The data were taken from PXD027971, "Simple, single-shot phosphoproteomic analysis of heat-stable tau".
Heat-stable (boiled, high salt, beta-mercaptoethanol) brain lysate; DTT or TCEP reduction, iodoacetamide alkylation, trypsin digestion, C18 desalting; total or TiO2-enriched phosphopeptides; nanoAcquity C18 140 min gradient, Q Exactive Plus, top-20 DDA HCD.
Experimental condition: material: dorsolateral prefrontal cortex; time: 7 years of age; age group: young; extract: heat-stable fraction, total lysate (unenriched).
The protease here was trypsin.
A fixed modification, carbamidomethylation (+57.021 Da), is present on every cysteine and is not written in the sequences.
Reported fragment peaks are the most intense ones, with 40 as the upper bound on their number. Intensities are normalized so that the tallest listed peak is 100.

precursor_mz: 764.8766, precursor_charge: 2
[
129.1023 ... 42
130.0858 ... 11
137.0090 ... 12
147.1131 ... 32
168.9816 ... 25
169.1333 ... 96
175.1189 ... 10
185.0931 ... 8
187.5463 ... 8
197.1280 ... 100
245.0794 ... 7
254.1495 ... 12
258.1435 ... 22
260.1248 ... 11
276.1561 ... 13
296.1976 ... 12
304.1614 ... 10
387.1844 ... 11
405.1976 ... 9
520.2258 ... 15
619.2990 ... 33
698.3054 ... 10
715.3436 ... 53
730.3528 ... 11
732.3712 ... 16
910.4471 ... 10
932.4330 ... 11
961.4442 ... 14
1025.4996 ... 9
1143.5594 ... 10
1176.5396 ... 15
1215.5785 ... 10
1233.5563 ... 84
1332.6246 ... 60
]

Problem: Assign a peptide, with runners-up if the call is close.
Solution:
* VPVGSQNDLVDEEK	99%

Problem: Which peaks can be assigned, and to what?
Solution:
129.1023 y1-H2O
130.0858 y1-NH3
147.1131 y1
169.1333 a2
197.1280 b2
254.1495 internal PVG
258.1435 y2-H2O
276.1561 y2
296.1976 b3
387.1844 y3-H2O
405.1976 y3
520.2258 y4
619.2990 y5
715.3436 y13²⁺
732.3712 y6
961.4442 y8
1176.5396 y10
1233.5563 y11
1332.6246 y12